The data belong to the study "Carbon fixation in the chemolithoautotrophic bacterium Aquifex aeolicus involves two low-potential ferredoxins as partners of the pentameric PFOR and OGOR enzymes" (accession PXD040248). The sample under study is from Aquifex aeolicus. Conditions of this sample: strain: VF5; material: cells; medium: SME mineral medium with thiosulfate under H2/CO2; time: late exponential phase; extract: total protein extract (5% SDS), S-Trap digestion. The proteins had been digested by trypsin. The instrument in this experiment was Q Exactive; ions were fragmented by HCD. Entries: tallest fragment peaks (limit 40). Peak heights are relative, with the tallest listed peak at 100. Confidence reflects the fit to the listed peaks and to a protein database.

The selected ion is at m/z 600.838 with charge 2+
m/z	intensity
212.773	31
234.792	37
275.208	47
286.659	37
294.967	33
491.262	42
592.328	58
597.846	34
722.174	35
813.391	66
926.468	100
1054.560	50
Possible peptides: {"RGQEVENLKK": "90%"}
Modified residues: none | Formula: C50H89N17O17 | Calculated monoisotopic mass: 1199.6622 Da | Bond coverage: 3 of 9 | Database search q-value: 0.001 | From protein: Small ribosomal subunit protein uS3 (rpsC, O66437) | Residues: 80-89 | Taxon: Aquifex aeolicus | Order taken from the database: R1-N7
Labelled peaks:
- 275.21: y2
- 592.33: prec-NH3++
- 813.39: b7
- 926.47: b8
- 1054.56: b9